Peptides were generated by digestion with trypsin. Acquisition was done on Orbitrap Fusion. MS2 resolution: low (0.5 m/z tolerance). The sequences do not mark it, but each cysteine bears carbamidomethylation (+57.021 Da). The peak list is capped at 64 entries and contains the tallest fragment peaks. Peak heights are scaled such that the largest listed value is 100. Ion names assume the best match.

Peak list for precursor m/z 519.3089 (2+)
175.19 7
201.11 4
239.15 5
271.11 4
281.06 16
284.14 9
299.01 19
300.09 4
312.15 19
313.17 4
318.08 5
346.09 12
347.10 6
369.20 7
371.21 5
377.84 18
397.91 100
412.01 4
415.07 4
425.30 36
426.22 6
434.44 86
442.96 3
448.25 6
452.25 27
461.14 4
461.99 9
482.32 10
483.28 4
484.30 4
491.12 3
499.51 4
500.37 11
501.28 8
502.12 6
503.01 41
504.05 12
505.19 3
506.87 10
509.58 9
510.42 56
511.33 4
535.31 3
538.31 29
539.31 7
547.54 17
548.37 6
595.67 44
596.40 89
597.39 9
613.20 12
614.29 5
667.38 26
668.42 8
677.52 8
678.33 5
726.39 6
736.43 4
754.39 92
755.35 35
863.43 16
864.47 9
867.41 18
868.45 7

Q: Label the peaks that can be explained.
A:
- 175.19: y1 +R
- 312.15: y2 +H
- 425.30: y3 +I
- 538.31: y4 +I
- 667.38: y5 +E
- 754.39: y6 +S
- 377.84: y6++
- 867.41: y7 +I
- 434.44: y7++
- 284.14: b3 +GLI
- 371.21: b4 +S
- 500.37: b5 +E
- 613.20: b6 +I
- 726.39: b7 +I
- 863.43: b8 +H
- 736.43: y6-H2O
- 510.42: parent-H2O++
- 426.22: y3 M+1
- 539.31: y4 M+1
- 614.29: b6 M+1
- 668.42: y5 M+1
- 755.35: y6 M+1
- 864.47: b8 M+1
- 868.45: y7 M+1

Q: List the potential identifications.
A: GLISEIIHR (99%)

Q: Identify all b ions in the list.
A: b3, b4, b5, b6, b7 and b8.

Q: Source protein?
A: Nucleoside diphosphate kinase (KP509_36G026300, A0A8T2QBL3), residues 98 to 106 (other genes whose proteins hold it: 1).